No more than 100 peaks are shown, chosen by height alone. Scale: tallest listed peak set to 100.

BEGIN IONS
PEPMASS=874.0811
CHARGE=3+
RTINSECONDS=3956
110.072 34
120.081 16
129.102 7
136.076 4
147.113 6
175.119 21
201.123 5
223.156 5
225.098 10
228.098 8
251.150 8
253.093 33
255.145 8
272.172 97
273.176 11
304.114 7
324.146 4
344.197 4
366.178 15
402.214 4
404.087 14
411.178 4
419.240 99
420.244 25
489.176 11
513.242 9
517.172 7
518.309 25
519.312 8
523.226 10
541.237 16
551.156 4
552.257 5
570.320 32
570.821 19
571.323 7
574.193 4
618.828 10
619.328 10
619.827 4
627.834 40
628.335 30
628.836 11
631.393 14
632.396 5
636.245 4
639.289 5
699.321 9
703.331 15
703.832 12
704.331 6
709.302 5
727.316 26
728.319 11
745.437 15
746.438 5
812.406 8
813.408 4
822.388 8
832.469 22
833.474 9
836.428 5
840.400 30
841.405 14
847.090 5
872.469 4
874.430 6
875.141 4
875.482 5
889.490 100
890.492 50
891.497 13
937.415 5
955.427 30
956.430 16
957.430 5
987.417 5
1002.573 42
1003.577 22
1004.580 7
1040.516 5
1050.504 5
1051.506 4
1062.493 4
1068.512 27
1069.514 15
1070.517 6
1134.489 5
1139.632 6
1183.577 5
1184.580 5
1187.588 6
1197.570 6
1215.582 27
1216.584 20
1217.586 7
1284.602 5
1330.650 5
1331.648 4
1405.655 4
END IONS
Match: GSTASHWLDLFC[Trioxidation]DHLGSNLVFPR [90%]
PTMs: trioxidation on C12
Calculated monoisotopic mass: 2619.2176 Da
Precursor error: +1.5 ppm
Intensity explained: 92%
Bond coverage: 17 of 22
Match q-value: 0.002
Measured neutral mass: 2619.221 Da
Peak identities: imm. H 110.072; imm. F 120.081; y1 175.119; internal HL-CO 223.156; internal SH 225.098; b3-H2O 228.098; internal HL 251.150; internal DH 253.093; y2-NH3 255.145; y2 272.172; y2+i 273.176; internal HW 324.146; internal VFP 344.197; internal DHL 366.178; y3-NH3 402.214; internal C[Trioxidation]DH 404.087; internal SHW 411.178; y3 419.240; y3+i 420.244; a6 513.242; internal C[Trioxidation]DHL 517.172; y4 518.309; y4+i 519.312; b6-H2O 523.226; b6 541.237; internal FC[Trioxidation]DH 551.156; internal HWLD 552.257; y10^2 570.320; y10^2+i 570.821; y10^2+2i 571.323; y11-H2O^2 618.828; y11-H2O^2+i 619.328; y11-H2O^2+2i 619.827; y11^2 627.834; y11^2+i 628.335; y11^2+2i 628.836; y5 631.393; y5+i 632.396; a7 699.321; y12^2 703.331; y12^2+i 703.832; y12^2+2i 704.331; b7-H2O 709.302; b7 727.316; b7+i 728.319; y6 745.437; y6+i 746.438; a8 812.406; a8+i 813.408; b8-H2O 822.388; y7 832.469; y7+i 833.474; b8 840.400; b8+i 841.405; y8-NH3 872.469; y8 889.490; y8+i 890.492; y8+2i 891.497; b9-H2O 937.415; b9 955.427; b9+i 956.430; b9+2i 957.430; y9 1002.573; y9+i 1003.577; y9+2i 1004.580; a10 1040.516; b10-H2O 1050.504; b10-H2O+i 1051.506; b10 1068.512; b10+i 1069.514; b10+2i 1070.517; y10 1139.632; a11 1187.588; b11-H2O 1197.570; b11 1215.582; b11+i 1216.584; b11+2i 1217.586; y12 1405.655

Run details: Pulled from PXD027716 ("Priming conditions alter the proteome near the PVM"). The sample was obtained from Mus musculus. Sample details: strain: T. gondii ME49 expressing GFP and luciferase; material: bone marrow-derived dendritic cells; treatment: Toxoplasma gondii infection; time: 2 h post-infection. Enzyme used for proteolysis: trypsin. These are HCD spectra acquired on Q Exactive HF.